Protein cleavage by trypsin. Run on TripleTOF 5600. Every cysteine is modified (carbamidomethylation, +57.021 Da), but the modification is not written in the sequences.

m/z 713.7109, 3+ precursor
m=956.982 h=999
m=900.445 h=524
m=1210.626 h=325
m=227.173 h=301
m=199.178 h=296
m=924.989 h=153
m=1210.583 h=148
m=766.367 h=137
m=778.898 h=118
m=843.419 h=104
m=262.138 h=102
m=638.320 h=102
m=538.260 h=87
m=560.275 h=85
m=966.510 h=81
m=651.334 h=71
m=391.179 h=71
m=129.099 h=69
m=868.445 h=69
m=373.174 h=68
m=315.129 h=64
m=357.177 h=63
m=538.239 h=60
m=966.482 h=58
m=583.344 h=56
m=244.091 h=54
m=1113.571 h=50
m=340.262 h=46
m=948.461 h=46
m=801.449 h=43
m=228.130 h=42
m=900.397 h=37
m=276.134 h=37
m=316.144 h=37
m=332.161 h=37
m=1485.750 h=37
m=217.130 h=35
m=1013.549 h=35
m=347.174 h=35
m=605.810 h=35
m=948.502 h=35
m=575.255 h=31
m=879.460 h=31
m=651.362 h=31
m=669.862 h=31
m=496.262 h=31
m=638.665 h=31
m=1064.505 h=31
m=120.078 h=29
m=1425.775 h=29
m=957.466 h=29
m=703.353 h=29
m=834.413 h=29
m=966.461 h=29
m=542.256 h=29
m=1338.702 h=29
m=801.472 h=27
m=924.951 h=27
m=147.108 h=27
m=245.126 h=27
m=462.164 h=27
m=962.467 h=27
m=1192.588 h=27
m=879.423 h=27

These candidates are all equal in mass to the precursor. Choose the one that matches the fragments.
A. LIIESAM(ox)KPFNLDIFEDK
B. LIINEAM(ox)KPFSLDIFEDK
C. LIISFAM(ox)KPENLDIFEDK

B - LIINEAM(ox)KPFSLDIFEDK.

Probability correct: 99%
Interpreted peaks: 956.982 -> y16^2, 900.445 -> y15^2, 227.173 -> b2, 199.178 -> a2, 1210.583 -> y10, 766.367 -> y6, 778.898 -> y13^2, 843.419 -> y14^2, 262.138 -> y2, 638.320 -> y16^3, 538.260 -> y4, 560.275 -> int. PFSLD, 651.334 -> y5, 391.179 -> y3, 373.174 -> y3-H2O, 357.177 -> int. INE, 966.482 -> y8, 583.344 -> b5, 1113.571 -> y9, 340.262 -> b3, 948.461 -> y8-H2O, 801.449 -> b14^2, 332.161 -> int. PFS, 1485.750 -> y12, 605.810 -> y10^2, 879.460 -> y7, 669.862 -> y11^2, 120.078 -> immonium F, 834.413 -> y14-H2O^2, 1338.702 -> y11, 1192.588 -> y10-H2O